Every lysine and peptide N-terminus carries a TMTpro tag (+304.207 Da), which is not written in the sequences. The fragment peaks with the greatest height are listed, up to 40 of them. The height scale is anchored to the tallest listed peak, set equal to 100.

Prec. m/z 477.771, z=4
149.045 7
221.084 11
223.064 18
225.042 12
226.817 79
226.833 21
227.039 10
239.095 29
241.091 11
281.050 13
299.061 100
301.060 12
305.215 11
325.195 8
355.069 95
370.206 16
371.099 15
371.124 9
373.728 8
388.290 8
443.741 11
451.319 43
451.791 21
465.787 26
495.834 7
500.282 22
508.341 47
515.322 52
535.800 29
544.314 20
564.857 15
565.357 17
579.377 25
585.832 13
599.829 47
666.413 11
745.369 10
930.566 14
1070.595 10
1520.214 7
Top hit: RYDFLAQMAGK
Reliability: 99%
Modified residues: only the fixed ones
Elemental formula: C74[13C]14H140N18[15N]4O22S
Calculated monoisotopic mass: 1907.0584 Da
Backbone bonds with an ion: 8 of 10
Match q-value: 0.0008
Observed mass: 1907.055 Da
Labelled peaks:
intact tag 305.22
b3²⁺ 370.21
b4²⁺ 443.74
y1 451.32
b5²⁺ 500.28
y2 508.34
b6²⁺ 535.80
y3 579.38
b7²⁺ 599.83
b6 1070.60

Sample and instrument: Proteins were subjected to digestion with trypsin. Recorded on Orbitrap Fusion Lumos.